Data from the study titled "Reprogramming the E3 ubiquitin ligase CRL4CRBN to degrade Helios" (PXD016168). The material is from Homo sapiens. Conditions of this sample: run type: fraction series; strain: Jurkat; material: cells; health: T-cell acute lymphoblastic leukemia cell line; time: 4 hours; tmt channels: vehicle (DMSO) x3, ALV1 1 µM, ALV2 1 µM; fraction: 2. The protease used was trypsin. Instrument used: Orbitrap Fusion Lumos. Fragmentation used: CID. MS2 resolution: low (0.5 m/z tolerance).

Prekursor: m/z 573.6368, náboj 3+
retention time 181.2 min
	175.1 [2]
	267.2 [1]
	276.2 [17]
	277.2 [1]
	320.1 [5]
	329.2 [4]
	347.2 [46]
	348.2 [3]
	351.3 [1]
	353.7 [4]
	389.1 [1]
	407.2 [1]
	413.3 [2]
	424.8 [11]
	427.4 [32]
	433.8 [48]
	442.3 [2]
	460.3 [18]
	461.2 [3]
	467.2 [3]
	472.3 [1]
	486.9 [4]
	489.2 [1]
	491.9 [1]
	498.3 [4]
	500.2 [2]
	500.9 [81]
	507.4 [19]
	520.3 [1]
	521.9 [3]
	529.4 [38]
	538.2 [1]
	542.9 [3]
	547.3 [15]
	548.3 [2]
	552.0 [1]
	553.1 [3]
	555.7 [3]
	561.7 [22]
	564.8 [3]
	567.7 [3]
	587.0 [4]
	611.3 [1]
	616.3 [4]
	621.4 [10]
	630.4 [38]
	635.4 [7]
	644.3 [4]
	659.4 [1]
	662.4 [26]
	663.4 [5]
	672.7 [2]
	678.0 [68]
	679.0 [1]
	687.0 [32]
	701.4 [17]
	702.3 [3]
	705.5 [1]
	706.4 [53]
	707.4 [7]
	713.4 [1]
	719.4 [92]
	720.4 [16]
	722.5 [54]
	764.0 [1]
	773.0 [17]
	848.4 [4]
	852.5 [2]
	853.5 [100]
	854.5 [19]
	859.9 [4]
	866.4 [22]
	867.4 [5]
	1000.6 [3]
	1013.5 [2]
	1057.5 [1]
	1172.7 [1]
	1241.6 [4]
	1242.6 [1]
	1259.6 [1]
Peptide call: [TMT6plex]-ELYAFFGDSLATR, probability 0.99
Mods: a TMT 6/10/11-plex tag on the N-terminus
Molecular formula: C77[13C]4H120N17[15N]O23
Share of listed intensity explained: 91%
Protein: TAF6-like RNA polymerase II p300/CBP-associated factor-associated factor 65 kDa subunit 6L (TAF6L, Q9Y6J9)
Protein positions: 443-455
Residues whose order the peaks leave open: E1-Y3
Marked peaks:
853.5,b5
719.4,y7
500.9,b6^2+
678.0,b10-H2O^2+
722.5,b11^2+
706.4,b4
433.8,y8^2+
347.2,y3
529.4,b7^2+
630.4,b9^2+
427.4,b5^2+
687.0,b10^2+
662.4,y6
866.4,y8
507.4,y9^2+
854.5,b5 M+1
460.3,y4
701.4,y7-H2O
773.0,b12^2+
276.2,y2
720.4,y7 M+1
547.3,y5
424.8,y8-H2O^2+
621.4,b9-H2O^2+
707.4,b4 M+1
635.4,b3
867.4,y8 M+1
663.4,y6 M+1
848.4,y8-H2O
498.3,y9-H2O^2+
587.0,b8^2+
1241.6,b9-H2O
329.2,y3-H2O
1000.6,b6
542.9,y10^2+
567.7,precursor-H2O^3+
461.2,y4 M+1
548.3,y5 M+1
175.1,y1
442.3,y4-H2O
1013.5,y9
1242.6,b9-H2O M+1
1259.6,b9
1057.5,b7